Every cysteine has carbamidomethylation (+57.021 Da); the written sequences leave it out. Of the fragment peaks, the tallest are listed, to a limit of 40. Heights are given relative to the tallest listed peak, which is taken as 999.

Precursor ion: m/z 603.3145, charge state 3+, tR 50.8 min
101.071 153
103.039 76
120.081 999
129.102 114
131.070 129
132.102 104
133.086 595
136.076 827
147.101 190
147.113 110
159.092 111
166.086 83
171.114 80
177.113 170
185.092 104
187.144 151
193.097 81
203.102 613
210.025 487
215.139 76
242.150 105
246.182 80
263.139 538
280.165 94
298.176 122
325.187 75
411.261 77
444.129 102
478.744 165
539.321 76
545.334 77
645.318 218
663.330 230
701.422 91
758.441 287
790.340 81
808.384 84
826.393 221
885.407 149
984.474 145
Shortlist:
1) LTQMNSDLFGGVDAIVK, probability 90%
Modifications: none
Chemical formula: C79H130N20O26S
Precursor error: +1.7 ppm
Explained intensity: 30%
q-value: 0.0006
Order taken from the database: L1-T2, Q3-D7, L8-F9, G11-V12, D13-I15
Peak assignments: 101.071: immonium Q; 120.081: immonium F; 129.102: y1-H2O; 147.113: y1; 187.144: a2; 215.139: b2; 246.182: y2; 325.187: b3-H2O; 545.334: y5; 701.422: y7; 758.441: y8; 790.340: b7; 885.407: b8-H2O

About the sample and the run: Sample: Arabidopsis thaliana. Conditions of this sample: material: anthers; time: flower stage 12-15; genotype: QQS overexpression (35S:QQS-GFP); extract: anti-GFP immunoprecipitation. The proteins were cleaved with trypsin. Spectra from LTQ, fragmentation method HCD.